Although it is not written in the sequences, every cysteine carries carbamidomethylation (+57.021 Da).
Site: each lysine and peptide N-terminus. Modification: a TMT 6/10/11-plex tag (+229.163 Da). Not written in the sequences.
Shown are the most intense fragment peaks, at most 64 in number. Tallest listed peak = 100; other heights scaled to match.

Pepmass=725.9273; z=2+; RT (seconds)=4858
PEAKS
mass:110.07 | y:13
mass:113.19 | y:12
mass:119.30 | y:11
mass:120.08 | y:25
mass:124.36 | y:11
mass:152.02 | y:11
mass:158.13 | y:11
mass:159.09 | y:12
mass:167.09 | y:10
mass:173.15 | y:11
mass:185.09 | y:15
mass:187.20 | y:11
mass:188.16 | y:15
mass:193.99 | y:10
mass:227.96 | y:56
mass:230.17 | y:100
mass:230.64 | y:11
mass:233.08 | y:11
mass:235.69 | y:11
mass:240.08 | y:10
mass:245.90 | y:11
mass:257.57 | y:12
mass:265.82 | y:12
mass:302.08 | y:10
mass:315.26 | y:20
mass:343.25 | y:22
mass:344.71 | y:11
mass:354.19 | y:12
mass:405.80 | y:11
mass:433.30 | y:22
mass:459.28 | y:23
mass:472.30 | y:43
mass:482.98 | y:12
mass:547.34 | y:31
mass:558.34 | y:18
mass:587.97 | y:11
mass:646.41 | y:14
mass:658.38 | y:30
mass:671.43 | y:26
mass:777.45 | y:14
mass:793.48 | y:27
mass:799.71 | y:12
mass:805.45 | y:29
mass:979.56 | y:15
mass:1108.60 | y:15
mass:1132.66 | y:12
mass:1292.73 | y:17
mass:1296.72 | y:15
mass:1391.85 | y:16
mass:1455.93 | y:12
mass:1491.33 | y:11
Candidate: IEWFVNGK
How sure: 0.99
Mods: only the fixed ones | Calculated mass: 1449.8386 Da | Error: +1.0 ppm | Share of listed intensity explained: 45% | Protein: Titin (sls, Q9I7U4) | Location: 1324-1331 | Protein's organism: Drosophila melanogaster | Measured neutral mass: 1449.840 Da
What each peak is:
* 120.08 = imm F
* 159.09 = imm W
* 230.17 = cleaved tag
* 315.26 = a1
* 343.25 = b1
* 433.30 = y2
* 472.30 = b2
* 547.34 = y3
* 646.41 = y4
* 658.38 = b3
* 777.45 = a4
* 793.48 = y5
* 805.45 = b4
* 979.56 = y6
* 1108.60 = y7

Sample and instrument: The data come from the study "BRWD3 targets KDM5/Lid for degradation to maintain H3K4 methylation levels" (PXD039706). Sample species: Drosophila melanogaster. Experimental condition: material: embryos; time: 18-24 h after egg laying; extract: anti-HA immunoprecipitation; mixed conditions: BRWD3-HA IP and Oregon-R control IP, 3 replicates each. Proteins were proteolysed with trypsin. For these measurements the instrument was Orbitrap Fusion and fragmentation was done by HCD.